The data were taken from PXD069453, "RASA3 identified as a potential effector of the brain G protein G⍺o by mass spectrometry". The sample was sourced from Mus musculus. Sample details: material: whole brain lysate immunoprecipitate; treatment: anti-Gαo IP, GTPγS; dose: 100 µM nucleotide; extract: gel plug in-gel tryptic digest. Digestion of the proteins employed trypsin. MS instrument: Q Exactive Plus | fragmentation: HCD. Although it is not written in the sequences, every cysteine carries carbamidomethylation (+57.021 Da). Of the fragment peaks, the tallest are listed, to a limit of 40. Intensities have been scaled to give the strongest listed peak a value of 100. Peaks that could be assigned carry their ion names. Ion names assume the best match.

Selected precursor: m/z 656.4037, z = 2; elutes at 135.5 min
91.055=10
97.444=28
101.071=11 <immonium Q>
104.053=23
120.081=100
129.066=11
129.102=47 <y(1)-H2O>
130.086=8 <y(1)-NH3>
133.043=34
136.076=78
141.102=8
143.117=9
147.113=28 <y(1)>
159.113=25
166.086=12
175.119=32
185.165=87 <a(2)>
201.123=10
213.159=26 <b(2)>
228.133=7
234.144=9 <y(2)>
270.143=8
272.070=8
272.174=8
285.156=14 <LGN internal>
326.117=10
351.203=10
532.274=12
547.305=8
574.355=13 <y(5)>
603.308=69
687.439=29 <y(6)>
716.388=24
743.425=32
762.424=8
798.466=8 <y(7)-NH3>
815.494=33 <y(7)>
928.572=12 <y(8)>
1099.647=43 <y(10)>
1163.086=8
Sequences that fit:
1) VLGNLQLNLLSK | 0.99
Chemical formula: C59H106N16O17 | Cleavages seen: 7 of 11 | Precursor neutral mass: 1310.793 Da